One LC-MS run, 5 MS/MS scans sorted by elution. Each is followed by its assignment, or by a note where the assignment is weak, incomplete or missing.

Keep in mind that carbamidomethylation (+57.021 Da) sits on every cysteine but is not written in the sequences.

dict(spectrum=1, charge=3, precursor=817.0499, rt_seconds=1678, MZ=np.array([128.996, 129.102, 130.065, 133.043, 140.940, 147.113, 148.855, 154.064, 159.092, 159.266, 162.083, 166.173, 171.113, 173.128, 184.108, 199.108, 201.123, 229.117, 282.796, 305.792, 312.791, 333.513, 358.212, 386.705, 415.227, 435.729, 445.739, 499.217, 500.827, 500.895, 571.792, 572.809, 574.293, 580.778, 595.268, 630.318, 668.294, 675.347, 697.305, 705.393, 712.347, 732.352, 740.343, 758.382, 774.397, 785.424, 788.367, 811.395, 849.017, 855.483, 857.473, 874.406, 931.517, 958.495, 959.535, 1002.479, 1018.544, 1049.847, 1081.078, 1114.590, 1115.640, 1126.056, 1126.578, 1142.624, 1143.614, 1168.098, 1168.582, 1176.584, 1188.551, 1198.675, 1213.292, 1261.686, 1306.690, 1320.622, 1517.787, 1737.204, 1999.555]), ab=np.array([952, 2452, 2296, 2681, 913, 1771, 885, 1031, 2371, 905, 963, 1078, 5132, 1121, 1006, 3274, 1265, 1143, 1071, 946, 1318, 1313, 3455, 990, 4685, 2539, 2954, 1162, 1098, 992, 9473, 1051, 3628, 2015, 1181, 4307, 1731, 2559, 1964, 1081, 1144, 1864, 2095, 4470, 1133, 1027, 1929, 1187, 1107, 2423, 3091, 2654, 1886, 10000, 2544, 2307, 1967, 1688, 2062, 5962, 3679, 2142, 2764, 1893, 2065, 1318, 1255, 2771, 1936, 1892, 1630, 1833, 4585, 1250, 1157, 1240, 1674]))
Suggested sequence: PTSESKEDQWM(+15.99)GVTVQSQGPGGK - 90%
Calculated monoisotopic mass: 2448.1227 Da
Share of listed intensity explained: 28%
From protein: Integrin alpha-6 (ITGA6, P23229)
Organism: Homo sapiens
Fragment ions: 129.102: y1-H2O, 147.113: y1, 159.092: immonium W, 171.113: a2, 199.108: b2, 358.212: y4, 415.227: y5, 630.318: b6, 758.382: y8, 958.495: y10, 1114.590: y12

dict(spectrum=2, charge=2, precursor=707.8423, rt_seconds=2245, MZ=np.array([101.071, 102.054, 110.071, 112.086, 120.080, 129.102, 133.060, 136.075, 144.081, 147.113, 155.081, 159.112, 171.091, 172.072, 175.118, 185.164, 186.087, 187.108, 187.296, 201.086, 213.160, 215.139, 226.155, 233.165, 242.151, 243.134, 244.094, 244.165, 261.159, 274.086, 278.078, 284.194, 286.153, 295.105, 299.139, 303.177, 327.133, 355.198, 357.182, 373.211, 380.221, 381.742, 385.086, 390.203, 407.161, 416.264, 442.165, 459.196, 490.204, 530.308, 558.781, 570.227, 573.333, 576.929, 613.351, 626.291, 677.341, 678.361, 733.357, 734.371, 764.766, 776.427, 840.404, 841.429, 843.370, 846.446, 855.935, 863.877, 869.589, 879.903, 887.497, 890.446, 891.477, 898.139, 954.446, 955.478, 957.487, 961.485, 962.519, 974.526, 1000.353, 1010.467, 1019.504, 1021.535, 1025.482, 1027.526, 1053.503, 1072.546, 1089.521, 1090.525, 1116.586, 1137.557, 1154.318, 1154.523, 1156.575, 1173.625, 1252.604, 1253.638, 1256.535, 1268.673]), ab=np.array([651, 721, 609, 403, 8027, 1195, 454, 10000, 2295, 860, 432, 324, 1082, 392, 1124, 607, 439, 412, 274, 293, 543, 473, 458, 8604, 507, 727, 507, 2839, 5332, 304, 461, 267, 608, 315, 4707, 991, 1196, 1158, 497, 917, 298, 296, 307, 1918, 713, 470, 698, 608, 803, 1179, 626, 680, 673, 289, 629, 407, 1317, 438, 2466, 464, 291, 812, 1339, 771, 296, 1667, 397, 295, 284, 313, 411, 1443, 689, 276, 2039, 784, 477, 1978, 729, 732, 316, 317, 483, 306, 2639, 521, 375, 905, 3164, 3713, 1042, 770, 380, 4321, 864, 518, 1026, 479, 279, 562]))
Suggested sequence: FLEANYM(+15.99)NLQR - 99%
Calculated monoisotopic mass: 1413.6711 Da
Share of listed intensity explained: 53%
From protein: Complement C3 (C3, P01024)
Organism: Homo sapiens
Fragment ions: 101.071: immonium Q, 102.054: immonium E, 112.086: immonium R-NH3, 120.080: immonium F, 136.075: immonium Y, 175.118: y1, 186.087: int(AN), 201.086: int(EA), 215.139: int(LE-CO), 233.165: a2, 242.151: int(LQ), 243.134: int(LE), 261.159: b2, 286.153: y2-NH3, 303.177: y2, 390.203: b3, 416.264: y3, 530.308: y4, 677.341: y5, 840.404: y6, 890.446: y7-CH4SO, 954.446: y7, 961.485: y8-CH4SO, 1025.482: y8, 1090.525: y9-CH4SO, 1154.523: y9

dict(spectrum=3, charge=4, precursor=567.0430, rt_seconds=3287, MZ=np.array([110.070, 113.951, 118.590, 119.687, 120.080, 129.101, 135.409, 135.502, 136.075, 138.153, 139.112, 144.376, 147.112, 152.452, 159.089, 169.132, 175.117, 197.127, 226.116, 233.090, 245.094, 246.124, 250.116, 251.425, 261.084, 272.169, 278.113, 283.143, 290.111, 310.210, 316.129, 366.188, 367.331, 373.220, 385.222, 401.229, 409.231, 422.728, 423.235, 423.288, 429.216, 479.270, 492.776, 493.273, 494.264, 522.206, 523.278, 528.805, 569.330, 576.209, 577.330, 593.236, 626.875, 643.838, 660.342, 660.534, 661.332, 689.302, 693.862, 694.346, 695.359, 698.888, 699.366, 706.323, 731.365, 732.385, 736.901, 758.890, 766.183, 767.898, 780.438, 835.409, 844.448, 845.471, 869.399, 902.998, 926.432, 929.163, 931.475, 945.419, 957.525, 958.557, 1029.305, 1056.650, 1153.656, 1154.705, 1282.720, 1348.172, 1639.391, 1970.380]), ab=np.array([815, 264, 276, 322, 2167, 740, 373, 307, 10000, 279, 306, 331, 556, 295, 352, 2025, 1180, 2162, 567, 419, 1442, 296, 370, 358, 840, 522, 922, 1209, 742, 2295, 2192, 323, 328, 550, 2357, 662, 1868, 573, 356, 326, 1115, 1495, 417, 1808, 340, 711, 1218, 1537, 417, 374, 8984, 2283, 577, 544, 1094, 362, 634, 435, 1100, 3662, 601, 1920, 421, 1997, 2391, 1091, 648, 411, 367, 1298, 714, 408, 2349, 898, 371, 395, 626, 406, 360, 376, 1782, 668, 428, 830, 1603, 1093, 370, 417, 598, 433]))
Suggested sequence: YNPM(+15.99)ALYGSVPVLLAHNPHR - 99%
Calculated monoisotopic mass: 2264.1524 Da
Share of listed intensity explained: 64%
From protein: Neutral alpha-glucosidase AB (GANAB, Q14697)
Organism: Homo sapiens
Fragment ions: 110.070: immonium H, 136.075: immonium Y, 169.132: int(VP-CO), 175.117: y1, 197.127: int(VP), 245.094: int(PM(+15.99)), 250.116: a2, 261.084: b2-NH3, 278.113: b2, 310.210: int(PVL), 316.129: int(PM(+15.99)A), 366.188: y6 2+, 385.222: y10 3+, 409.231: y3, 422.728: y7 2+, 429.216: int(PM(+15.99)AL), 479.270: y8 2+, 522.206: b4, 523.278: y4, 528.805: y9 2+, 576.209: b5-NH3, 577.330: y10 2+, 593.236: b5, 626.875: y11 2+, 660.342: y5, 689.302: b6-NH3, 698.888: y13 2+, 706.323: b6, 731.365: y6, 780.438: y14 2+, 844.448: y7, 869.399: b7, 957.525: y8, 1153.656: y10

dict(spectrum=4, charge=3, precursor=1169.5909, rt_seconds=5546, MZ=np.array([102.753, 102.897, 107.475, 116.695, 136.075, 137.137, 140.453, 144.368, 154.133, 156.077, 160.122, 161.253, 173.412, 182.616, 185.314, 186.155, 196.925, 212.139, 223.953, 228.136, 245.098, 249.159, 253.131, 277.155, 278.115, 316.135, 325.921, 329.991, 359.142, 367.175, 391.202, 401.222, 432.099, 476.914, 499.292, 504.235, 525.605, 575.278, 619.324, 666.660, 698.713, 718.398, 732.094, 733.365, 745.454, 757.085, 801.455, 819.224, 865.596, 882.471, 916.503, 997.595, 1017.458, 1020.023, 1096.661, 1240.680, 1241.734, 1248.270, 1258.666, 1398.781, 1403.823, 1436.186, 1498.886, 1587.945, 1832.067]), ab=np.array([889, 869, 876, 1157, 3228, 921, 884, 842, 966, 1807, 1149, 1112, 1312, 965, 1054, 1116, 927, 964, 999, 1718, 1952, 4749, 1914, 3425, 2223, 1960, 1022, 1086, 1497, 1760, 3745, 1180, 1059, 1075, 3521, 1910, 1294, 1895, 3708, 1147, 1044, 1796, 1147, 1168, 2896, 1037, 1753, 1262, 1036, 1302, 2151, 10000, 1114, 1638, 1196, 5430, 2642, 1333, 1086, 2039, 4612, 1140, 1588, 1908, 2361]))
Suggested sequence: LYNLDVFQYELYNPM(+15.99)ALYGSVPVLLAHNPH - 90%
Calculated monoisotopic mass: 3505.7380 Da
Share of listed intensity explained: 39%
From protein: Neutral alpha-glucosidase AB (GANAB, Q14697)
Organism: Homo sapiens
Fragment ions: 136.075: immonium Y, 156.077: y1, 249.159: a2, 253.131: y2, 277.155: b2, 316.135: int(PM(+15.99)A), 359.142: int(NPM(+15.99)), 367.175: y3, 391.202: b3, 401.222: y7 2+, 499.292: y9 2+, 504.235: y4, 575.278: y5, 619.324: b5, 801.455: y7, 916.503: y17 2+, 1240.680: y12, 1436.186: y25-NH3 2+

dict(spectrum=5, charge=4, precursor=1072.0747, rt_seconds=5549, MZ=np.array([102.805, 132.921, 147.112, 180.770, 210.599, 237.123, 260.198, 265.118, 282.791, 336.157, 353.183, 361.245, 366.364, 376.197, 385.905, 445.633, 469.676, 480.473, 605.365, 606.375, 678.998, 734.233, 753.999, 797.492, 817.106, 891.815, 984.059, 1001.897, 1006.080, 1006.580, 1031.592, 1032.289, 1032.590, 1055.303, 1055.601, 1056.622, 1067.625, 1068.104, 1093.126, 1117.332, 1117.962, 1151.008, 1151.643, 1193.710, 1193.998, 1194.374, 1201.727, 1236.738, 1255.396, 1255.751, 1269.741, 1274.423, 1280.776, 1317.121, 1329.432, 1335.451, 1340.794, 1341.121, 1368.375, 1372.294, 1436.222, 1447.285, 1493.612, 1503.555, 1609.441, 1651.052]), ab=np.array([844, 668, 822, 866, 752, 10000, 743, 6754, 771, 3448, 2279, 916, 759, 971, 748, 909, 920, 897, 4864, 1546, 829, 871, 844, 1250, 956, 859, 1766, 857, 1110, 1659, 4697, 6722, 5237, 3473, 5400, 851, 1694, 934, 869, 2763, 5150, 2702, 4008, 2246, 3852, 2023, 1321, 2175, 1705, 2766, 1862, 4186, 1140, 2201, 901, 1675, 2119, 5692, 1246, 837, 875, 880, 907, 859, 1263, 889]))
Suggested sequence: TYAQGGQQTWAPERPLVGVNGLDVTSLRPFDLVIPFTIK selected as M+1 - 25%; or TYAQGGQQTWAPERPLVGVN(+0.98)GLDVTSLRPFDLVIPFTIK - 25%
Deamidation and a 13C precursor both add about 1 Da.
Fragment ions (best match): 147.112: y1, 237.123: a2, 260.198: y2, 265.118: b2, 336.157: b3, 361.245: y3, 605.365: y5, 1031.592: y28 3+

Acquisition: Sample source (organism): Homo sapiens. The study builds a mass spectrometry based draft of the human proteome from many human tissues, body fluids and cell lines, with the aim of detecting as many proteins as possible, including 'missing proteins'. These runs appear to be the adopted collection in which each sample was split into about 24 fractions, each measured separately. Method used for fragmentation: HCD.